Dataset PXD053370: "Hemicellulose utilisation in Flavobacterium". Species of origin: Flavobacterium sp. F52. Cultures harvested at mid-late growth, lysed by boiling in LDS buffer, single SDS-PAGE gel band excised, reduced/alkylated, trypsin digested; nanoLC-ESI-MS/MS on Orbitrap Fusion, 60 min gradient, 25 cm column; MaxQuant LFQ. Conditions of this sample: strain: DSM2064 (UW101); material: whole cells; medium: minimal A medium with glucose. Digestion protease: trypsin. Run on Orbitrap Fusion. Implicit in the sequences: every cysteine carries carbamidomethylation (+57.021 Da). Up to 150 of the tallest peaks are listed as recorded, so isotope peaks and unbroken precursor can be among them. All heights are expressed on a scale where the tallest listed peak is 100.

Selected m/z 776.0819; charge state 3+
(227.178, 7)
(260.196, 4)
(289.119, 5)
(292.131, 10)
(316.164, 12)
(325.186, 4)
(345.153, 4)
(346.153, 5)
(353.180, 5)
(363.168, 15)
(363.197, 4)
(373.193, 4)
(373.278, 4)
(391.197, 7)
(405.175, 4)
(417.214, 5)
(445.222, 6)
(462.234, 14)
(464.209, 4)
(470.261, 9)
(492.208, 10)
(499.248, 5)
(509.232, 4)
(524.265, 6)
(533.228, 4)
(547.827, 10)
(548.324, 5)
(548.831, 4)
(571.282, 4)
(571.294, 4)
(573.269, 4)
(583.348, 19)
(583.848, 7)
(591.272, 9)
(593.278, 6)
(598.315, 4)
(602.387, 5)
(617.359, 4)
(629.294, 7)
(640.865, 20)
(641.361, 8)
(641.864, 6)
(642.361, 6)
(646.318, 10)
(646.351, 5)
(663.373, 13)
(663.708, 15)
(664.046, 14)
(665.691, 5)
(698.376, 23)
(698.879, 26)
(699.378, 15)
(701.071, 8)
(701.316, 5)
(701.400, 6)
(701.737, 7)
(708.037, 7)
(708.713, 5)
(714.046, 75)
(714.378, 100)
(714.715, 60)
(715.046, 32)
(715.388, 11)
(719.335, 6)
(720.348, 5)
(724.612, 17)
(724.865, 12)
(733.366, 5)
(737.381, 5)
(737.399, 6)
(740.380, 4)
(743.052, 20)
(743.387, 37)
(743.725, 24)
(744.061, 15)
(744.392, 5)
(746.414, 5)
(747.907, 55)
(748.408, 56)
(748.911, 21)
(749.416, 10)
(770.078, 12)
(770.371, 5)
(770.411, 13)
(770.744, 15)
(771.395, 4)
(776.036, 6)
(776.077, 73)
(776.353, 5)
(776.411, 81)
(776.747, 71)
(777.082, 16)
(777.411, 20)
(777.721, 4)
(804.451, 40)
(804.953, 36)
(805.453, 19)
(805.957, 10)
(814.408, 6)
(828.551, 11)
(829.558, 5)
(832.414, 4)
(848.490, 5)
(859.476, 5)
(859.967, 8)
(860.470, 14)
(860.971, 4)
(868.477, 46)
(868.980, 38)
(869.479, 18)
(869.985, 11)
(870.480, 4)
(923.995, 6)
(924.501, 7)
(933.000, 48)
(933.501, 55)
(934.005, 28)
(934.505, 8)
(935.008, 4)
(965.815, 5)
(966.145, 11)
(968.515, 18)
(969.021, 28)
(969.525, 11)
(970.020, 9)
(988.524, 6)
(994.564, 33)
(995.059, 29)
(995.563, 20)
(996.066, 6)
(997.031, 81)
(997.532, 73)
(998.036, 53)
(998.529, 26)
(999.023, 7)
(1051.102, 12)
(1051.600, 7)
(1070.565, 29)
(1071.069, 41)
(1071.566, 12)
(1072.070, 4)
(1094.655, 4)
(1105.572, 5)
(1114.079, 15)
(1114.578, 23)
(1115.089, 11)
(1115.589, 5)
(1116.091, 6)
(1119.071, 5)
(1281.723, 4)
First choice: VSFGAEQIVDN[Deamidated]AHEIIQTLIK (prob. 99%)
Modifications: deamidation on N11; Chemical formula: C104H168N26O34; Intensity explained: 80%; Stretches of unproven order: H13-E14, Q17-T18, I20-K21
Explained peaks: y2 = 260.20, b3-H2O = 316.16, internal-SFGA = 363.17, y3 = 373.28, b4 = 391.20, internal-FGAE = 405.18, b5 = 462.23, internal-EQIV = 470.26, y9 2+ = 547.83, y9 2+ M+1 = 548.32, y9 2+ M+2 = 548.83, b6-H2O = 573.27, y10 2+ = 583.35, y10 2+ M+1 = 583.85, b6 = 591.27, y5 = 602.39, y11 2+ = 640.87, y11 2+ M+1 = 641.36, y11 2+ M+2 = 641.86, y11 2+ M+3 = 642.36, y12 2+ = 698.38, y12 2+ M+1 = 698.88, y12 2+ M+2 = 699.38, b7-H2O = 701.32, y19 3+ = 714.05, y19 3+ M+1 = 714.38, y19 3+ M+2 = 714.72, y19 3+ M+3 = 715.05, b7 = 719.34, y20 3+ = 743.05, y20 3+ M+1 = 743.39, y20 3+ M+2 = 743.73, y20 3+ M+3 = 744.06, y13 2+ = 747.91, y13 2+ M+1 = 748.41, y13 2+ M+2 = 748.91, y13 2+ M+3 = 749.42, p-H2O 3+ = 770.08, p-H2O 3+ M+1 = 770.41, p-H2O 3+ M+2 = 770.74, p 3+ = 776.08, p 3+ M+1 = 776.41, p 3+ M+2 = 776.75, p 3+ M+3 = 777.08, y14 2+ = 804.45, y14 2+ M+1 = 804.95, y14 2+ M+2 = 805.45, y14 2+ M+3 = 805.96, b8-H2O = 814.41, y7 = 828.55, y7 M+1 = 829.56, b8 = 832.41, y15-H2O 2+ = 859.48, y15-NH3 2+ = 859.97, y15-NH3 2+ M+1 = 860.47, y15-NH3 2+ M+2 = 860.97, y15 2+ = 868.48, y15 2+ M+1 = 868.98, y15 2+ M+2 = 869.48, y15 2+ M+3 = 869.99, y16-H2O 2+ = 924.00, y16-H2O 2+ M+1 = 924.50, y16 2+ = 933.00, y16 2+ M+1 = 933.50, y16 2+ M+2 = 934.01, y16 2+ M+3 = 934.51, y17 2+ = 968.52, y17 2+ M+1 = 969.02, y17 2+ M+2 = 969.53, y17 2+ M+3 = 970.02, y18-NH3 2+ = 988.52, y18 2+ = 997.03, y18 2+ M+1 = 997.53, y18 2+ M+2 = 998.04, y18 2+ M+3 = 998.53, y19 2+ = 1070.57, y19 2+ M+1 = 1071.07, y19 2+ M+2 = 1071.57, y19 2+ M+3 = 1072.07, y9 = 1094.66, y20-NH3 2+ = 1105.57, y20 2+ = 1114.08, y20 2+ M+1 = 1114.58, y20 2+ M+2 = 1115.09, y20 2+ M+3 = 1115.59